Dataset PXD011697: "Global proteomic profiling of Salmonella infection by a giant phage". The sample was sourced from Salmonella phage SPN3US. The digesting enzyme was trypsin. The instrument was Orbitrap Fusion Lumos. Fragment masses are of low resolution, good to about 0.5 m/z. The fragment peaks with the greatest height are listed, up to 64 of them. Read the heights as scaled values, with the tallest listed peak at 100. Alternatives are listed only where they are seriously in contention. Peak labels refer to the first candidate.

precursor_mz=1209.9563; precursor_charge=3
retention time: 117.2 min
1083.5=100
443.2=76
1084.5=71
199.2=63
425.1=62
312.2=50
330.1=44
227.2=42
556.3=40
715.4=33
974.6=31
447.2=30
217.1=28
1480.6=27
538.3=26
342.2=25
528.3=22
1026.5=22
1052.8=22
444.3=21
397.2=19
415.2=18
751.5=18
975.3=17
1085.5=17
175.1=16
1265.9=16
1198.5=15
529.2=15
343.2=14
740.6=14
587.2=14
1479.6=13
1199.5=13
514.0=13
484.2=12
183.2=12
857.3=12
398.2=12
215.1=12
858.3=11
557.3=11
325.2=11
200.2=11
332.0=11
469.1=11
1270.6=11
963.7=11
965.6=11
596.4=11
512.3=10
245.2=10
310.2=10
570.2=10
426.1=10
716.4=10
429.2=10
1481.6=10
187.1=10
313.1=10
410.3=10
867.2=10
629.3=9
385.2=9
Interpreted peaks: 175.1 -> y1 +R | 587.2 -> y5 | 715.4 -> y6 +Q | 1026.5 -> y9 +PTI | 514.0 -> y9(2+) | 1083.5 -> y10 +G | 1198.5 -> y11 +D | 740.6 -> y14(2+) +PLA | 974.6 -> y18(2+) | 1052.8 -> y20(2+) +GV | 1265.9 -> y24(2+) | 1480.6 -> y29(2+) | 227.2 -> b2 +II | 342.2 -> b3 +D | 443.2 -> b4 +T | 556.3 -> b5 +L | 385.2 -> y3-NH3 | 570.2 -> y5-NH3 | 425.1 -> b4-H2O | 538.3 -> b5-H2O | 199.2 -> a2 | 528.3 -> a5 | 965.6 -> y18-H2O(2+) or b10-H2O | 426.1 -> b4-H2O M+1 | 444.3 -> b4 M+1 | 557.3 -> b5 M+1 | 716.4 -> y6 M+1 | 1084.5 -> y10 M+1 | 1199.5 -> y11 M+1
Best match: IIDTLIDAGADALELGVPFSDPLADGPTIQNANLR with a sodium ion in place of a proton (+21.982 Da) (unlocalised) - weak, 40%
Observed mass: 3626.847 Da